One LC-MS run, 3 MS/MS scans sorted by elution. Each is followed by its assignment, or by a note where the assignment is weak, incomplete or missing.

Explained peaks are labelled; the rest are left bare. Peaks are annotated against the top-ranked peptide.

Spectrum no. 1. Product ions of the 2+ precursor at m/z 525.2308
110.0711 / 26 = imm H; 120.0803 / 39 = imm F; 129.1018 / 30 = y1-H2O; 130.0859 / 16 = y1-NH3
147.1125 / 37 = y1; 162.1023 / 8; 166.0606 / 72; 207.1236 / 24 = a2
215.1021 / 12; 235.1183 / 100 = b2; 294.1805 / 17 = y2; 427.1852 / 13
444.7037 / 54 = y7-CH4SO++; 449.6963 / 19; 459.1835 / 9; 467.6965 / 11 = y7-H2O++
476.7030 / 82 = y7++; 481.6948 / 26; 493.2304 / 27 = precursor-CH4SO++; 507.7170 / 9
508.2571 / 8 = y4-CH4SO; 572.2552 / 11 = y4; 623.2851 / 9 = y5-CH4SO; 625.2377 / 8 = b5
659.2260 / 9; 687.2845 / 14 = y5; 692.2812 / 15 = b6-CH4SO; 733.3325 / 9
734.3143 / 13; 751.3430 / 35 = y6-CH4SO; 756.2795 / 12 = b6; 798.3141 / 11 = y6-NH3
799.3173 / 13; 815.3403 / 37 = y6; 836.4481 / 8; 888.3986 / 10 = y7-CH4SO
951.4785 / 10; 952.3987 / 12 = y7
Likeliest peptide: PHQDM[Oxidation]MFK
Estimated confidence: 85%
Alternative assignments: PHQDMM[Oxidation]FK 15%
Localization is not certain.
Modifications: oxidation on M5; Formula: C45H68N12O13S2; Species: Escherichia coli; Cleavage: one end was not made by the enzyme

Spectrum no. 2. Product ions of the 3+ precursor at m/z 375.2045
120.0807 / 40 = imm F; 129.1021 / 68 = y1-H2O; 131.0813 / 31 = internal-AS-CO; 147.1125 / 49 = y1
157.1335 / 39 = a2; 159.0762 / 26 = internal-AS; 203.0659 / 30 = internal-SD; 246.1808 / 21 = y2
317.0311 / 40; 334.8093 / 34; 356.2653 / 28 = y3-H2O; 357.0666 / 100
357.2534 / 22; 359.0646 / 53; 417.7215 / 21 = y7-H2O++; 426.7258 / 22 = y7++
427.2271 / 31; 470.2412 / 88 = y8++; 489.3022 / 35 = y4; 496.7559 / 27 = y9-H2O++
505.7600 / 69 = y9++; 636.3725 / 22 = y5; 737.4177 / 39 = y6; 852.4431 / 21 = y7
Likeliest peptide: IASDTFDKVK
Estimated confidence: 99%
Modifications: none; Formula: C50H82N12O17; Species: Escherichia coli; Cleavage: one end was not made by the enzyme

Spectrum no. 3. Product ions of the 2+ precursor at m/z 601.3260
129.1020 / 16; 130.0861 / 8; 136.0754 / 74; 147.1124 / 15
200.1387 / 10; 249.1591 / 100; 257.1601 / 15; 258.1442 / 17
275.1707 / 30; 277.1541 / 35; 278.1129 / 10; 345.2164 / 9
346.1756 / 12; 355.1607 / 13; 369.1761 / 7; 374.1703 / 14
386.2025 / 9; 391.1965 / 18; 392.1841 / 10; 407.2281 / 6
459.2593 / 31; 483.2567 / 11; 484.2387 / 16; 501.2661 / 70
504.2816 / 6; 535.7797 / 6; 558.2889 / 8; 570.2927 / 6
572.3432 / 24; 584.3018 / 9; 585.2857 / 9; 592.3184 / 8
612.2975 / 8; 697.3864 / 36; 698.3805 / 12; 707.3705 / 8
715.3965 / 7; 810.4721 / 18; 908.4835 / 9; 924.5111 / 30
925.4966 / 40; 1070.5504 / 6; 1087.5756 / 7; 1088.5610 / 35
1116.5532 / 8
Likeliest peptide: no peptide assigned

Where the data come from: The sample was obtained from Escherichia coli. Escherichia coli Spy chaperone was purified and analysed by mass spectrometry for methionine oxidation. Purified Spy was left untreated, oxidised in vitro with H2O2, or oxidised and then treated with MsrP. The design tests whether MsrP reduces Spy methionine sulfoxide. Protein cleavage by trypsin. Spectrometer: Orbitrap Astral.